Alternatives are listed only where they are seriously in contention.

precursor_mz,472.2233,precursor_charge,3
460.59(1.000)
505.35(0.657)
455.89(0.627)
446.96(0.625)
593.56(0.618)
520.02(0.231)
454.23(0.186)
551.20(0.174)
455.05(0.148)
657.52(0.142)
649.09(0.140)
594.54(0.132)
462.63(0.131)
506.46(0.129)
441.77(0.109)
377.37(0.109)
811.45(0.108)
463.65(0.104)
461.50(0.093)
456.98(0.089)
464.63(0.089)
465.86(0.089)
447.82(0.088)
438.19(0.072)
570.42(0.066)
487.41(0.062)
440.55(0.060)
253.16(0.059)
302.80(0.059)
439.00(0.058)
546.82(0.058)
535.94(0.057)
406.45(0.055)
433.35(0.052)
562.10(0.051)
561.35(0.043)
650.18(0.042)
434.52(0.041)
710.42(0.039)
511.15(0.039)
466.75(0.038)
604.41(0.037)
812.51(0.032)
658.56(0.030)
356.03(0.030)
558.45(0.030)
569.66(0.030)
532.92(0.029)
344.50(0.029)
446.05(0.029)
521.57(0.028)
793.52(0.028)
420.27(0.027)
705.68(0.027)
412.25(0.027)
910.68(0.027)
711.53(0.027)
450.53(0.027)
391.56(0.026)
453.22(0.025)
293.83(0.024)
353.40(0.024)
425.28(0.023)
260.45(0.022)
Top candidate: QHAEDETVQTTR - near certain
Chemical formula: C56H91N19O24
Precursor mass error: -0.3 ppm
Intensity explained: 36%
Backbone bonds with an ion: 5 of 11
Protein: Uncharacterized protein (SELMODRAFT_443333, D8S0I6)
Precursor neutral mass: 1413.648 Da
Residues whose order the peaks leave open: Q1-E6, T11-R12
Matched peaks: 353.40: y6 2+ | 377.37: y3 | 446.96: b8-H2O 2+ | 455.89: b8 2+ | 505.35: y4 | 506.46: y4 iso1 | 520.02: b9 2+ | 570.42: b10 2+ | 604.41: y5 | 710.42: b6 | 811.45: b7 | 812.51: b7 iso1

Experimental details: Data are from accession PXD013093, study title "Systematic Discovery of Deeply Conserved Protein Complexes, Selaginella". Sample origin: Selaginella moellendorffii. Conditions of this sample: run type: fraction series; material: green tissue; extract: native protein extract, size exclusion chromatography; fraction: SEC fraction 05. Digestion: trypsin. The instrument used was Orbitrap Fusion Lumos. Fragment masses are of low resolution, good to about 0.5 m/z.